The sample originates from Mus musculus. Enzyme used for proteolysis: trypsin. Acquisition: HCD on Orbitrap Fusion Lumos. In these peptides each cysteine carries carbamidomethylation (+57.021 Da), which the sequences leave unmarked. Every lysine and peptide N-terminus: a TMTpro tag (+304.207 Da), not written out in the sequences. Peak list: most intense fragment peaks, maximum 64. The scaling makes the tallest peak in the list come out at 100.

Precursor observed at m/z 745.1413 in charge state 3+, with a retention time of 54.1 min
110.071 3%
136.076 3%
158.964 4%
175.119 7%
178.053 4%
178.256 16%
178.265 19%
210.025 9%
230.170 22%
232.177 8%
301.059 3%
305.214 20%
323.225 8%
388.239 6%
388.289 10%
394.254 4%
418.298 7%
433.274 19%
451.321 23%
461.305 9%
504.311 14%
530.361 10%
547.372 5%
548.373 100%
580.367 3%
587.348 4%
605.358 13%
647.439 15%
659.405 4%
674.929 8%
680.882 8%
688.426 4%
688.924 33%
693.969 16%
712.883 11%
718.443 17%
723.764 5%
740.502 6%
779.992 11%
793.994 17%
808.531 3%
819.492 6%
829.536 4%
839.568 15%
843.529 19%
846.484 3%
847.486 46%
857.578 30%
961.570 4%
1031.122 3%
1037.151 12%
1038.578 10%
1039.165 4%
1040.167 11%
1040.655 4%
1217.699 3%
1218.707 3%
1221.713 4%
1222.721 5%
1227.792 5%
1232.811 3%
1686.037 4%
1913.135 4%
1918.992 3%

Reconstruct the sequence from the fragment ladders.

The precursor is at m/z 745.1413, its charge is 3+, and its neutral mass is 2232.402 Da.

The y series is read from the C-terminus and starts from water plus a proton (19.018):
y1 451.321: +432.303 = K(+304.21)
y2 548.373: +97.052 = P
y3 647.439: +99.066 = V
y5 857.578: +210.139 = a gap that could be L/I + P
Whole peptide (MH+) minus the last y ion: 1375.83 = a gap that this step does not resolve

b series from the N-terminal end, starting value H+ (1.007):
b1 433.274: +432.267 = Q with the terminal +304.21
b2 504.311: +71.037 = A
b3 605.358: +101.047 = T
b4 718.443: +113.085 = L/I
b5 847.486: +129.043 = E
b 1686.037: +838.551 = a gap that this step does not resolve
Subtract the last b ion from the whole peptide (MH+, less water): 529.36 = a gap that could be K(+304.21) + P

b 847.486 plus y 857.578 differs from the neutral mass plus two protons by 529.35 = a gap that could be K(+304.21) + P

These steps get as far as QATLE{529.35}{210.139}VPK, leaving the gaps open. Read L as L or I.

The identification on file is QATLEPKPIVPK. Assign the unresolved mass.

529.35 Da is PK[TMTpro], whose residues add up to 529.355.
210.139 Da is PI, whose residues add up to 210.137.
Peptide mass: 2232.403 Da (calculated).

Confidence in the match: 99%
What each peak is:
m/z 305.21: tag ion
m/z 433.27: b1
m/z 451.32: y1
m/z 504.31: b2
m/z 530.36: y2-H2O
m/z 548.37: y2
m/z 587.35: b3-H2O
m/z 605.36: b3
m/z 647.44: y3
m/z 659.41: EPK internal
m/z 688.92: b7²⁺
m/z 693.97: y7²⁺
m/z 718.44: b4
m/z 740.50: PKPI internal
m/z 793.99: b9²⁺
m/z 819.49: a5
m/z 839.57: PKPIV internal
m/z 843.53: b10²⁺
m/z 847.49: b5
m/z 857.58: y5
m/z 1686.04: b10